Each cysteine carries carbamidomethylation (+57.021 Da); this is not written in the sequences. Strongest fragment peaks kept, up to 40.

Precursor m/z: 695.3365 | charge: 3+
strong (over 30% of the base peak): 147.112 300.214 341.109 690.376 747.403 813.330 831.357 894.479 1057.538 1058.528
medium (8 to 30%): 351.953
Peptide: ENDETKNPVYFGGGSAASIK (90%)
Monoisotopic mass: 2082.9858 Da
Precursor error: +0.9 ppm
Share of listed intensity explained: 74%
Bonds covered: 6 of 19
From protein: Cyclic-di-AMP phosphodiesterase (SP_2205, A0A0H2USK7)
Observed mass: 2082.988 Da
Peak assignments: 147.112 = y1; 341.109 = b3-H2O; 690.376 = y8; 747.403 = y9; 813.330 = b7-H2O; 831.357 = b7; 894.479 = y10; 1057.538 = y11

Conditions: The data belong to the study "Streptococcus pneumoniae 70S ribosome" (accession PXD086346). Sample source (organism): Streptococcus pneumoniae TIGR4. Peptides were generated by digestion with trypsin. Mass spectrometer: Q Exactive HF.